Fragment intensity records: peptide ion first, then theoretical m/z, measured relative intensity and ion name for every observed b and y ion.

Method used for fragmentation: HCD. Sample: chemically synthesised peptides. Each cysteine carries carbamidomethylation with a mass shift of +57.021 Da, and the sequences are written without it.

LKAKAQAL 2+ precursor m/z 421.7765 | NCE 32
132.102:29 = y1
203.139:18 = y2
242.186:13 = b2
313.223:5 = b3
320.711:2 = b6++
331.198:7 = y3
365.235:30 = y7++
402.235:6 = y4
441.318:3 = b4
530.330:15 = y5
601.367:100 = y6
640.414:7 = b6
711.451:12 = b7
729.462:38 = y7

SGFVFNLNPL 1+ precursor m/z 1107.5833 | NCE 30
229.155:65 = y2
292.129:100 = b3
343.198:26 = y3
391.198:57 = b4
538.266:27 = b5
652.309:26 = b6
765.393:96 = b7
879.436:19 = b8

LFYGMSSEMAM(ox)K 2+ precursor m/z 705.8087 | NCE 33
147.113:14 = y1
261.160:100 = b2
294.148:31 = y2
365.185:26 = y3
424.223:5 = b3
465.690:2 = y8++
481.245:6 = b4
496.226:23 = y4
575.732:4 = y10++
625.268:11 = y5
712.300:25 = y6
799.332:54 = y7
930.373:18 = y8
987.394:72 = y9
1150.458:61 = y10
1297.526:5 = y11

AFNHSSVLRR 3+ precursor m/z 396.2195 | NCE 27
175.119:13 = y1
219.113:10 = b2
315.706:2 = y5++
359.222:20 = y6++
427.751:35 = y7++
484.773:100 = y8++
506.770:1 = b9++
558.307:26 = y9++
630.405:2 = y5
717.437:3 = y6

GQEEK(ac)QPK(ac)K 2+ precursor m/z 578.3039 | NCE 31
147.113:14 = y1
186.087:45 = b2
315.130:10 = b3
317.218:7 = y2
356.721:2 = y5++
414.271:100 = y3
444.173:4 = b4
485.764:2 = y7++
542.330:10 = y4
614.278:4 = b5
712.435:19 = y5
742.337:3 = b6
841.478:18 = y6
970.520:33 = y7
1009.495:2 = b8

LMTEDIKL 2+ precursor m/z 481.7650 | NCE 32
132.102:12 = y1
245.132:27 = b2
260.197:85 = y2
346.180:3 = b3
373.281:36 = y3
416.218:9 = b7++
425.223:7 = y7++
488.308:18 = y4
590.249:9 = b5
617.350:14 = y5
718.398:100 = y6
831.428:15 = b7
849.439:38 = y7

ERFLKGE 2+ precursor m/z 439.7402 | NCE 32
148.060:42 = y1
205.082:76 = y2
286.151:28 = b2
333.177:27 = y3
366.214:35 = b6++
375.219:37 = y6++
433.219:39 = b3
446.261:7 = y4
546.303:100 = b4
593.329:9 = y5
674.398:98 = b5
731.420:14 = b6

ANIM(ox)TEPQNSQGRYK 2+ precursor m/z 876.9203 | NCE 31
186.087:32 = b2
299.171:23 = b3
446.207:8 = b4
523.299:12 = y4
539.275:10 = y9++
547.254:6 = b5
651.357:5 = y5
676.297:4 = b6
727.838:9 = y12++
738.389:10 = y6
784.380:12 = y13++
841.402:5 = y14++
852.432:10 = y7
1077.544:100 = y9
1206.586:19 = y10
1307.634:29 = y11
1454.669:8 = y12

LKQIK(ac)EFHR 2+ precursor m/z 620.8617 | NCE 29
175.119:30 = y1
242.186:33 = b2
312.178:12 = y2
370.245:27 = b3
459.246:15 = y3
500.272:31 = y7++
564.320:71 = y8++
588.289:27 = y4
758.394:43 = y5
871.478:75 = y6
929.545:5 = b7
999.537:100 = y7
1066.604:7 = b8

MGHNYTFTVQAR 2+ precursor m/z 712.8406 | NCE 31
175.119:12 = y1
246.156:5 = y2
326.128:45 = b3
374.215:9 = y3
440.171:21 = b4
473.283:8 = y4
574.331:16 = y5
603.234:12 = b5
618.810:56 = y10++
625.785:2 = b11++
647.320:17 = y11++
721.399:32 = y6
822.447:67 = y7
985.510:76 = y8
1099.553:100 = y9
1236.612:3 = y10
1293.633:3 = y11

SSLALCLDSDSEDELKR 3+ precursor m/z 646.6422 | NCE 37
175.071:35 = b2
175.119:64 = y1
288.155:47 = b3
303.214:14 = y2
359.193:28 = b4
395.209:1 = y6++
416.298:23 = y3
438.725:12 = y7++
496.238:5 = y8++
539.754:18 = y9++
545.341:47 = y4
597.268:20 = y10++
653.810:11 = y11++
660.367:36 = y5
733.825:21 = y12++
745.391:4 = b7
789.410:18 = y6
825.886:2 = y14++
876.442:75 = y7
991.469:31 = y8
1062.477:2 = b10
1078.501:72 = y9
1193.528:100 = y10
1306.612:44 = y11
1466.643:12 = y12
1579.727:1 = y13

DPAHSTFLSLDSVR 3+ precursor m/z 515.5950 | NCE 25
175.119:3 = y1
274.187:2 = y2
295.169:9 = y5++
338.685:8 = y6++
361.219:21 = y3
378.669:8 = b7++
395.227:5 = y7++
435.211:23 = b8++
476.246:98 = y4
478.727:13 = b9++
508.215:1 = b5
589.330:44 = y5
609.263:8 = b6
676.362:100 = y6
756.331:45 = b7
789.446:10 = y7
869.415:22 = b8
956.447:14 = b9

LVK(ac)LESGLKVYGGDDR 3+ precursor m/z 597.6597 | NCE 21
175.119:2 = y1
213.160:13 = b2
290.146:9 = y2
341.643:2 = y6++
383.265:15 = b3
455.225:3 = y8++
496.349:3 = b4
505.816:3 = b9++
519.216:7 = y5
540.278:3 = y10++
555.350:9 = b10++
583.794:8 = y11++
625.392:2 = b5
648.315:17 = y12++
682.279:9 = y6
704.857:46 = y13++
751.417:6 = b14++
781.348:4 = y7
789.910:100 = y14++
839.444:8 = y15++
882.529:4 = b8
1109.693:2 = b10

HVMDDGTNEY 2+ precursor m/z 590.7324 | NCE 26
182.081:87 = y1
237.135:25 = b2
311.124:12 = y2
368.175:14 = b3
378.653:9 = b7++
435.674:4 = b8++
483.202:23 = b4
598.229:34 = b5
655.250:51 = b6
756.298:70 = b7
870.341:100 = b8
999.384:97 = b9